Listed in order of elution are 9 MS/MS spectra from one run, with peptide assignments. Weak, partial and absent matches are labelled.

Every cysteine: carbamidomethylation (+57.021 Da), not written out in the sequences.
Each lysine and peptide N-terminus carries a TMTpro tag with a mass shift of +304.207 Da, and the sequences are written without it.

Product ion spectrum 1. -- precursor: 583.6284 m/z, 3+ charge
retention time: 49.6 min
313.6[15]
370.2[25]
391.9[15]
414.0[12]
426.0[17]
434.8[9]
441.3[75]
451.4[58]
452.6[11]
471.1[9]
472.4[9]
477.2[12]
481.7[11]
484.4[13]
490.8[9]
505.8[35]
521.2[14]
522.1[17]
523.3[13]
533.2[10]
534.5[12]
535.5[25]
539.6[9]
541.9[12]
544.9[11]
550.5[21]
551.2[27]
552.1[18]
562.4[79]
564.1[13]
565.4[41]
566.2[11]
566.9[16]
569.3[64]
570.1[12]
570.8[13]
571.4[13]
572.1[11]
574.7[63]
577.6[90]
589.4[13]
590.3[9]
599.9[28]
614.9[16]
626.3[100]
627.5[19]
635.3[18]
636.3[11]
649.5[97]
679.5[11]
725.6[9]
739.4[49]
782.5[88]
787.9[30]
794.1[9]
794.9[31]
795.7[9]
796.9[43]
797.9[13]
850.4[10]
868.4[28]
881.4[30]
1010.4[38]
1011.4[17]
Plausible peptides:
1. TN[Deamidated]GGFVELGPCHR - fairly confident, 95%
Chemical formula: C69[13C]7H118N20[15N]2O23S | Bonds covered: 8 of 12 | Taxon: Homo sapiens
Assignments:
- 313.6: y5 2+
- 370.2: y6 2+
- 434.8: y7 2+
- 441.3: b6 2+
- 484.4: y8 2+
- 505.8: b7 2+
- 521.2: b2
- 551.2: y4-H2O
- 562.4: b8 2+
- 569.3: y4
- 570.1: y4 iso1
- 614.9: y11 2+
- 626.3: y5
- 627.5: y5 iso1
- 635.3: b4
- 739.4: y6
- 782.5: b5
- 787.9: b12 2+
- 868.4: y7
- 881.4: b6
- 1010.4: b7
- 1011.4: b7 iso1

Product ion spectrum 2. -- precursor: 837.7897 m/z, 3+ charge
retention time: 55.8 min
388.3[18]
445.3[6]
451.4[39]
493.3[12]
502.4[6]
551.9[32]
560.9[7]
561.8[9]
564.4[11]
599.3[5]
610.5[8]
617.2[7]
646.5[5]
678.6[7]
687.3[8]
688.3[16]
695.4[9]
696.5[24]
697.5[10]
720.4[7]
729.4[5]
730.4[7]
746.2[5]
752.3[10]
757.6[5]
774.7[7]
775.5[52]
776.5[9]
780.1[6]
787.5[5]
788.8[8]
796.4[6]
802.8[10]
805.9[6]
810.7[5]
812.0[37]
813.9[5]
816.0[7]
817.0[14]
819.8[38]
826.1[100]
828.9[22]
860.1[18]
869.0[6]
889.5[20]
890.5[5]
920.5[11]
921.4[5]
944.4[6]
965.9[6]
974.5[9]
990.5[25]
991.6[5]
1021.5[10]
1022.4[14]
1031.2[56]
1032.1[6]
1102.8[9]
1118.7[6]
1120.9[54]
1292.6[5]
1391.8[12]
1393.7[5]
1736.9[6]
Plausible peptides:
1. TQADVTTVN[Deamidated]GTQTNPNIK - fairly confident, 95%
Chemical formula: C94[13C]14H181N25[15N]4O38 | Bonds covered: 12 of 17 | Taxon: Homo sapiens
Assignments:
- 388.3: y4 2+
- 445.3: y5 2+
- 451.4: y1
- 564.4: y2
- 610.5: y8 2+
- 678.6: y3
- 687.3: y10-H2O 2+
- 688.3: b11-H2O 2+ or y10-NH3 2+
- 696.5: y10 2+
- 720.4: b4
- 746.2: y11 2+
- 752.3: b12-H2O 2+
- 757.6: y4-H2O
- 775.5: y4
- 776.5: y4 iso1
- 787.5: y12-H2O 2+
- 796.4: y12 2+
- 802.8: b13-H2O 2+
- 812.0: b13 2+
- 860.1: b14-H2O 2+
- 869.0: b14 2+
- 889.5: y5
- 890.5: y5 iso1
- 920.5: b6
- 921.4: b6 iso1
- 974.5: b16 2+
- 990.5: y6
- 991.6: y6 iso1
- 1021.5: b7
- 1022.4: b17-H2O 2+ or b17-NH3 2+
- 1031.2: b17 2+
- 1102.8: b8-H2O
- 1118.7: y7
- 1120.9: b8
- 1292.6: b10
- 1391.8: y10
- 1393.7: b11
- 1736.9: b14

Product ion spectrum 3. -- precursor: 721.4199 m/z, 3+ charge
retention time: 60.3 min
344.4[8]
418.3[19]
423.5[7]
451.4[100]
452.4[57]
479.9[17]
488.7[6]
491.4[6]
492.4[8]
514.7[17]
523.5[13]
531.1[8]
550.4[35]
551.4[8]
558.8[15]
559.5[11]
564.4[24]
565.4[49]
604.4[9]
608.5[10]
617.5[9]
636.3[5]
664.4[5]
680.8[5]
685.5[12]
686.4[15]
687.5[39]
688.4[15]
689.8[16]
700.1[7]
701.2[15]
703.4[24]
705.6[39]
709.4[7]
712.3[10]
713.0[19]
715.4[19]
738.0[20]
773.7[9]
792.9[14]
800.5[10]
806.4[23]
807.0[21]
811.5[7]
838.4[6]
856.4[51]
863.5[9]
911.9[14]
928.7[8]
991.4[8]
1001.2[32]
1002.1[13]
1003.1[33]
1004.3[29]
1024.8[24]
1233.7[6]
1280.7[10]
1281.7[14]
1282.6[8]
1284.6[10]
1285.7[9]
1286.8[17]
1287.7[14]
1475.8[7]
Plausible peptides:
1. NSAGQTLSAVQ[Deamidated]LHVK - tentative, 40%
2. NSAGQTLSAVQLHVK with an M+1 precursor - doubtful, 30%
3. N[Deamidated]SAGQTLSAVQLHVK - doubtful, 25%
Taxon: Homo sapiens
Assignments for the leading candidate:
- 344.4: y3 2+
- 451.4: y1
- 479.9: b7-H2O 2+
- 488.7: b7 2+
- 523.5: b8-H2O 2+ or y12-H2O 3+
- 550.4: y2
- 551.4: y2 iso1
- 558.8: b9-H2O 2+
- 608.5: b10-H2O 2+
- 617.5: b10 2+ or b4-NH3
- 687.5: y3
- 688.4: y3 iso1
- 701.2: y10 2+
- 800.5: y4
- 807.0: b13 2+
- 856.4: b14 2+
- 863.5: b6
- 1233.7: b10
- 1475.8: b12

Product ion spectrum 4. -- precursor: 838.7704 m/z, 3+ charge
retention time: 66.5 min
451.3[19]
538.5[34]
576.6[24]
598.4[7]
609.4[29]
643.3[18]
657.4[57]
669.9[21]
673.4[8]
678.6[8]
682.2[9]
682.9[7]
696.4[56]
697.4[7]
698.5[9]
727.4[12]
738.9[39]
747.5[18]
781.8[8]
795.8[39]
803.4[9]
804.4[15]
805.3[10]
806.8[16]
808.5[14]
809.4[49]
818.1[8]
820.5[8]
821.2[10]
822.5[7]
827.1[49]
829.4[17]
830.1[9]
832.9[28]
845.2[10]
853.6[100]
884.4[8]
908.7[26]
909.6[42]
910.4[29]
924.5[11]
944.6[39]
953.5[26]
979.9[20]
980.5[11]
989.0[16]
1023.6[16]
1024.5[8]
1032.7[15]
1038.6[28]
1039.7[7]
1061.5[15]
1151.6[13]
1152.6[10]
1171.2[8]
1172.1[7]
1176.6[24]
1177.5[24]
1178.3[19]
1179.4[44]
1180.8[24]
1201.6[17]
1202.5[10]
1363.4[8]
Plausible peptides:
1. SLLEGQEDHYNN[Deamidated]LSASK - confident, 98%
Chemical formula: C96[13C]14H174N24[15N]4O38 | Bonds covered: 12 of 16 | Taxon: Homo sapiens
Assignments:
- 451.3: y1
- 538.5: y2
- 609.4: y3
- 657.4: b9 2+
- 669.9: y9 2+
- 696.4: y4
- 697.4: y4 iso1
- 727.4: y10 2+
- 738.9: b10 2+
- 747.5: b4
- 795.8: b11 2+
- 804.4: b5
- 805.3: b5 iso1
- 809.4: y5
- 832.9: prec-H2O 3+
- 853.6: b12 2+
- 884.4: y13 2+
- 909.6: b13 2+
- 924.5: y6
- 944.6: b14-H2O 2+
- 953.5: b14 2+
- 989.0: b15 2+
- 1023.6: b16-H2O 2+
- 1032.7: b16 2+
- 1038.6: y7
- 1039.7: y7 iso1
- 1061.5: b7
- 1176.6: b8
- 1201.6: y8
- 1202.5: y8 iso1

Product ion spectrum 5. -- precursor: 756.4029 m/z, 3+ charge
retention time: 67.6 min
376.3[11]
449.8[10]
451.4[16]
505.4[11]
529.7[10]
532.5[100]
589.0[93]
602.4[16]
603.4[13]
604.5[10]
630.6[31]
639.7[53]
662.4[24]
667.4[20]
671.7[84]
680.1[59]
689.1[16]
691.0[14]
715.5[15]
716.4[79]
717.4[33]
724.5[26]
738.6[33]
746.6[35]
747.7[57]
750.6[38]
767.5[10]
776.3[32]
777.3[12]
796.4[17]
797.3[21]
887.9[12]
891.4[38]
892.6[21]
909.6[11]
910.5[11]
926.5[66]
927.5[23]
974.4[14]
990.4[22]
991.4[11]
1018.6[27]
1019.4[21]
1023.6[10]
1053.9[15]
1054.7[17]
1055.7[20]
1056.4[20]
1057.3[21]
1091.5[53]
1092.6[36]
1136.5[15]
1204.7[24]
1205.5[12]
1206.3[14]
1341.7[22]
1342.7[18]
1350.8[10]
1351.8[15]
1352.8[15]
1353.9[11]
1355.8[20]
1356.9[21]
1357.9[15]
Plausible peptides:
1. EAPNPIHLTVDTSLQN[Deamidated]GR - fairly confident, 95%
Chemical formula: C91[13C]7H160N26[15N]2O33 | Bonds covered: 10 of 17 | Taxon: Homo sapiens
Assignments:
- 505.4: b2
- 532.5: b7 2+
- 589.0: b8 2+
- 602.4: b3
- 630.6: b9-H2O 2+
- 639.7: b9 2+
- 662.4: y12-H2O 2+
- 671.7: y12 2+
- 680.1: b10-H2O 2+
- 689.1: b10 2+
- 716.4: b4
- 717.4: b4 iso1
- 746.6: b11 2+
- 750.6: prec-H2O 3+
- 767.5: y14-H2O 2+
- 776.3: y7
- 777.3: y7 iso1
- 796.4: b5-NH3
- 887.9: b14-H2O 2+
- 891.4: y8
- 892.6: y8 iso1
- 926.5: b6
- 927.5: b6 iso1
- 990.4: y9
- 991.4: y9 iso1
- 1018.6: b16 2+
- 1091.5: y10
- 1092.6: y10 iso1
- 1204.7: y11
- 1341.7: y12
- 1342.7: y12 iso1

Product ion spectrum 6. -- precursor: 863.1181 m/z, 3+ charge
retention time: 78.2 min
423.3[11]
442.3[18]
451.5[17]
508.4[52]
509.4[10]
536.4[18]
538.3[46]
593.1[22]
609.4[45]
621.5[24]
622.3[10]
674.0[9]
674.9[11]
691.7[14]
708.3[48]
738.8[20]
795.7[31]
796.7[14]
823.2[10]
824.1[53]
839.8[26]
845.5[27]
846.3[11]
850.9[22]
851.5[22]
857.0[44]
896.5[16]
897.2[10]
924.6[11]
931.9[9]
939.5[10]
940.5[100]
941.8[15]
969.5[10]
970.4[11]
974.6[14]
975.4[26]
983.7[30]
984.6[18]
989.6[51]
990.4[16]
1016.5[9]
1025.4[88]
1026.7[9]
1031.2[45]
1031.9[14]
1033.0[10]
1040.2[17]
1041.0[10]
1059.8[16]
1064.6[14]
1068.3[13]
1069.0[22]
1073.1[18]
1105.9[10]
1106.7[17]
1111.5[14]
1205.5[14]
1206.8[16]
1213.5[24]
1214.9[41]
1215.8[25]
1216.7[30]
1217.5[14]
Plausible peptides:
1. HPVTGQFLYQ[Deamidated]DSNWASK - tentative, 50%
2. HPVTGQ[Deamidated]FLYQDSNWASK - doubtful, 15%
Assignments for the leading candidate:
- 442.3: b1
- 451.5: y1
- 536.4: b7 2+
- 538.3: y2
- 593.1: b8 2+
- 609.4: y3
- 738.8: b10 2+
- 896.5: y12 2+ or a6
- 897.2: b13 2+
- 924.6: b6
- 975.4: y14 2+
- 1025.4: b15 2+ or y15 2+
- 1069.0: b16 2+
- 1111.5: y7

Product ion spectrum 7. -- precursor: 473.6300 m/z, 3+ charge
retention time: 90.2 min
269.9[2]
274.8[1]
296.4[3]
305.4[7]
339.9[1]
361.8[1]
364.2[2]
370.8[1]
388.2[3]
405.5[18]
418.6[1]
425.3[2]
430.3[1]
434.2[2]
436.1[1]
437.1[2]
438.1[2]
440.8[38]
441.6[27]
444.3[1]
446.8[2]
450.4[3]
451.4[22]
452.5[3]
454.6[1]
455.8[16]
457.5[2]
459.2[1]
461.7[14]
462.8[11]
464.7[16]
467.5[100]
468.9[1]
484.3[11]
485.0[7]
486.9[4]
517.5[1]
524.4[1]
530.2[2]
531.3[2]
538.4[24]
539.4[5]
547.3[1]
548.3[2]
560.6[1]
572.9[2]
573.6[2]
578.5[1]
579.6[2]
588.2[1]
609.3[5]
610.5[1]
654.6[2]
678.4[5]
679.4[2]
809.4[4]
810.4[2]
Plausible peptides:
1. IIFMASK with an M+1 precursor - confident, 99%
Chemical formula: C54[13C]14H114N10[15N]4O15S | Bonds covered: 4 of 6 | Taxon: Homo sapiens
Assignments:
- 269.9: y2 2+
- 305.4: y3 2+
- 405.5: b4 2+
- 440.8: b5 2+
- 451.4: y1
- 452.5: y1 iso1
- 467.5: prec-H2O 3+
- 484.3: b6 2+
- 538.4: y2
- 539.4: y2 iso1
- 609.3: y3
- 610.5: y3 iso1
- 678.4: b3
- 679.4: b3 iso1
- 809.4: b4
- 810.4: b4 iso1

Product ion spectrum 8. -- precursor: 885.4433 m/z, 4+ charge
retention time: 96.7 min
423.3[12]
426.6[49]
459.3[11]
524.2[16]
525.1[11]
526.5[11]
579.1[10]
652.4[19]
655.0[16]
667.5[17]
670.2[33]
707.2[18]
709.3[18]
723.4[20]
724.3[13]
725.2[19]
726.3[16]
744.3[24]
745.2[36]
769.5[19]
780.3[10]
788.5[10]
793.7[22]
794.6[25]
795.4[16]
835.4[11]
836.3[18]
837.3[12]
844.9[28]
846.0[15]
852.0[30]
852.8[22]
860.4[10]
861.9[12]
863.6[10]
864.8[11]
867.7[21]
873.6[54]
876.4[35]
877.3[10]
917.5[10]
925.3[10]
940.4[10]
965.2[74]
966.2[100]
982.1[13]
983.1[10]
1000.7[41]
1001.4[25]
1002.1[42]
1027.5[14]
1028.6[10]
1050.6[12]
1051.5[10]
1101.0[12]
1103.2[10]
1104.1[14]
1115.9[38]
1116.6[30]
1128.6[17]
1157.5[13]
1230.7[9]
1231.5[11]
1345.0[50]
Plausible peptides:
1. SPDLEASLDTLENN[Deamidated]CHVGSDIDFRPK - leaning, 65%
2. SPDLEASLDTLEN[Deamidated]NCHVGSDIDFRPK - doubtful, 15%
Assignments for the leading candidate:
- 426.6: y4 2+
- 670.2: y9 2+
- 917.5: b6
- 925.3: y13 2+
- 966.2: y5
- 1101.0: b17 2+
- 1230.7: b20 2+
- 1345.0: b22 2+

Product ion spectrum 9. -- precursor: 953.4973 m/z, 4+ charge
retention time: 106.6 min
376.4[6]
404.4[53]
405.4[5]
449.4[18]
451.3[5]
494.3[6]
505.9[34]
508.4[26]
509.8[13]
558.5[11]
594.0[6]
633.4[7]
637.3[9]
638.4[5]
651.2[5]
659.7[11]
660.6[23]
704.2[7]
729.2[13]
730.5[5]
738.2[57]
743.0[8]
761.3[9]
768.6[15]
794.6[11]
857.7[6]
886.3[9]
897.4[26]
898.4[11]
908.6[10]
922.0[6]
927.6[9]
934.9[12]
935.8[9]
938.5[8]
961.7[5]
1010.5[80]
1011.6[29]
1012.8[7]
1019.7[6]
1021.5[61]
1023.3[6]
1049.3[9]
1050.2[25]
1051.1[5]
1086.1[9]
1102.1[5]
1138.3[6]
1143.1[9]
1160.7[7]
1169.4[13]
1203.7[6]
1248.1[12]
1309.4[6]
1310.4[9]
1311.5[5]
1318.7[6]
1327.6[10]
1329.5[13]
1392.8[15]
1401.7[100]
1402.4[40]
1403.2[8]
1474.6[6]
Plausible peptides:
1. VPGPLEIPSGM[Oxidation]EDAGPGADIIGVN[Deamidated]GQGPNLEGK - fairly confident, 85%
Chemical formula: C153[13C]14H270N38[15N]4O56S | Bonds covered: 17 of 32 | Taxon: Homo sapiens
Assignments:
- 376.4: a1
- 404.4: b1
- 405.4: b1 iso1
- 449.4: b6 2+
- 451.3: y1
- 505.9: b7 2+
- 508.4: y2
- 509.8: y7 2+
- 558.5: b3
- 637.3: y3
- 738.2: y12 2+
- 768.6: b5
- 794.6: y13 2+
- 897.4: b6
- 898.4: b6 iso1
- 908.6: y15 2+
- 934.9: b16 2+ or y16-H2O 2+
- 961.7: y6
- 1010.5: b7
- 1011.6: b7 iso1
- 1021.5: y18 2+
- 1169.4: b21 2+
- 1203.7: y9
- 1309.4: y24 2+
- 1318.7: y10
- 1401.7: y26 2+

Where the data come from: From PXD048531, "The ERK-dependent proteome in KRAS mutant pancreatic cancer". Species of origin: Homo sapiens. Experimental condition: material: cultured cells; health: pancreatic ductal adenocarcinoma (KRAS mutant); extract: total peptides (global proteome); multiplexed conditions: SCH772984 1 uM vs vehicle (DMSO), 1 h and 24 h; fraction: 15. Proteolytic enzyme: trypsin. Instrument = Orbitrap Fusion Lumos; fragmentation = CID. The fragment scans are low resolution (about ±0.5 m/z).